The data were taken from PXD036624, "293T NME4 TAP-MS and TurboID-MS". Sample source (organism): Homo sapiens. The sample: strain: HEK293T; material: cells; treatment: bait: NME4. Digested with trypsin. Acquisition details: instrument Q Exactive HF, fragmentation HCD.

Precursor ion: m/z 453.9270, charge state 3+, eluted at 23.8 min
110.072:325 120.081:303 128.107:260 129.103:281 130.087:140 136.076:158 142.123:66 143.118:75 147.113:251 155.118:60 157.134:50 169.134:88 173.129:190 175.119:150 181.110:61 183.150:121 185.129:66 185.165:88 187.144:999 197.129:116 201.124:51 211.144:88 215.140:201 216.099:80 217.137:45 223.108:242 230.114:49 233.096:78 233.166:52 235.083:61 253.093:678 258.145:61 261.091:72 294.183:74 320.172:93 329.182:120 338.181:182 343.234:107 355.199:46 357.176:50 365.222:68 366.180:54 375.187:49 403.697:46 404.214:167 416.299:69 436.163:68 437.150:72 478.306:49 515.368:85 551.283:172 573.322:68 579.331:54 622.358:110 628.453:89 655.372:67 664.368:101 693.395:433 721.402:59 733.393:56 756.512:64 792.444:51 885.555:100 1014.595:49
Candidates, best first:
#1 TIMEEQLVLKR (confidence 99%)
Formula: C59H106N16O18S
Calculated mass: 1358.7592 Da
Precursor mass error: -0.0 ppm
Explained intensity: 23%
Backbone bonds with an ion: 8 of 10
Protein match: Complex I assembly factor ACAD9, mitochondrial (ACAD9, Q9H845)
Protein positions: 522-532
Residues the ladder does not order: T1-I2, L9-K10
Ion assignments: 175.12 y1+, 187.14 a2+, 197.13 b2-H2O+, 215.14 b2+, 416.30 y3+, 515.37 y4+, 573.32 y9++, 628.45 y5+, 756.51 y6+, 885.56 y7+, 1014.60 y8+